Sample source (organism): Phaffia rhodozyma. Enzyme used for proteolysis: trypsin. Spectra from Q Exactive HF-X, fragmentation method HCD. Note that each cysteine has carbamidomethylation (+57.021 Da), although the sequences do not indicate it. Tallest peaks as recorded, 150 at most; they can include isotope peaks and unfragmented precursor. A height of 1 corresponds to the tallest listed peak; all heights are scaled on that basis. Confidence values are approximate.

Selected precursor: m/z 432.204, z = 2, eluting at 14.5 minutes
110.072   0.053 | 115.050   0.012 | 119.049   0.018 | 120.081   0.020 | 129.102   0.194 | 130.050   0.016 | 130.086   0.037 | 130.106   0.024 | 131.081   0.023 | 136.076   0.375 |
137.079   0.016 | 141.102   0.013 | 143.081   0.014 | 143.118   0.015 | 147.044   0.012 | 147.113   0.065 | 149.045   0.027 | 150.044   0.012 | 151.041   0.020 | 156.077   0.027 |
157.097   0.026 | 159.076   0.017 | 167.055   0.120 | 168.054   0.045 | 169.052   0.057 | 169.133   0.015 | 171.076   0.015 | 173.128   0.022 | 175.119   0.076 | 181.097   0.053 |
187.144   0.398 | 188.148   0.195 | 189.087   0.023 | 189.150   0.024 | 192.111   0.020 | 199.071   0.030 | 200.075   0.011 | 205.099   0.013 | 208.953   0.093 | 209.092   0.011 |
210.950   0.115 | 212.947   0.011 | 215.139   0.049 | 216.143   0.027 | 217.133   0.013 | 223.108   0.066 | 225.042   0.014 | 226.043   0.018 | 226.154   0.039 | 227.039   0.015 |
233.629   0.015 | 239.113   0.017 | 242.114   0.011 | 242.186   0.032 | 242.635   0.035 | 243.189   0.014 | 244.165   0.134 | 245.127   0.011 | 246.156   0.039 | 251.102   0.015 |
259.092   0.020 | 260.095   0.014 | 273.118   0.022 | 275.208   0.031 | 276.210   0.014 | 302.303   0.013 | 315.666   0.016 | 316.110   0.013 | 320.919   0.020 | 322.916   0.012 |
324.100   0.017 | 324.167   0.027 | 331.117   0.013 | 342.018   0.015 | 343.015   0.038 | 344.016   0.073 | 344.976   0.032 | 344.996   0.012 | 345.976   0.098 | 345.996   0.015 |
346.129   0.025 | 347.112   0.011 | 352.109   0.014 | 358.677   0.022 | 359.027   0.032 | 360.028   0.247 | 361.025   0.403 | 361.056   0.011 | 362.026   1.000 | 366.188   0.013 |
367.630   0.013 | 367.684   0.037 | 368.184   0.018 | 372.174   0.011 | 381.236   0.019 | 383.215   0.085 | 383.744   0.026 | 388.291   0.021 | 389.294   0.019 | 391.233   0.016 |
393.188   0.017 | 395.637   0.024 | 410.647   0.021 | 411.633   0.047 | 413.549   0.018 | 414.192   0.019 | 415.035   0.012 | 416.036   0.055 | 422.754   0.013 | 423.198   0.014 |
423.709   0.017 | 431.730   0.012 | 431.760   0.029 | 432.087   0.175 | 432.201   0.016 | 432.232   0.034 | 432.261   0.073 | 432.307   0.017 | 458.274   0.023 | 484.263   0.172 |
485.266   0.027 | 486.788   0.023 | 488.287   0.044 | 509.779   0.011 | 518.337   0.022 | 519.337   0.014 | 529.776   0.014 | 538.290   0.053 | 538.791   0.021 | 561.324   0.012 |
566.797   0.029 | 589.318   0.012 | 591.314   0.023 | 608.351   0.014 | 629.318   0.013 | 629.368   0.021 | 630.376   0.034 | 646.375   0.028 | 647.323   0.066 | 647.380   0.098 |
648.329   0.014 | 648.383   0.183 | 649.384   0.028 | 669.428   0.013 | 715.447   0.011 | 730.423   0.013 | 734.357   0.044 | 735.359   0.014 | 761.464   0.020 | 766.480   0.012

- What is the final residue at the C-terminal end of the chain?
  R, that is, arginine.

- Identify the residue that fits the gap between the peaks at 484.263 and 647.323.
  The observed gap, 163.060, agrees with the residue mass of tyrosine (Y), 163.063.

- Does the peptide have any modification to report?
  Yes. Modification(s): acetylation on the N-terminus.

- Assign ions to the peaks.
  175.119: y1
246.156: y2
383.215: y3
484.263: y4
242.635: y4(2+)
647.323: y5
324.167: y5(2+)
734.357: y6
367.684: y6(2+)
130.050: b1
366.188: y3-NH3
233.629: y4-H2O(2+)
629.318: y5-H2O
358.677: y6-H2O(2+)
199.071: b2-H2O
189.087: a2
423.198: precursor-H2O(2+)
432.201: precursor(2+)
110.072: immonium H
136.076: immonium Y
137.079: immonium Y iso1
200.075: b2-H2O iso1
368.184: y6(2+) iso1
485.266: y4 iso1
648.329: y5 iso1
735.359: y6 iso1

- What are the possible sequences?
  [Acetyl]-SSYTHAR
Confidence: 99%

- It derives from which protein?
  Alcohol acetyltransferase (A0A0F7SLS1), residues 2 to 8.

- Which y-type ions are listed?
  y1, y2, y3, y4, y5 and y6.

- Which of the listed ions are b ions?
  b1.

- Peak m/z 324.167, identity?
  m/z 324.167: y5(2+), the last 5 residues (YTHAR), charge 2+.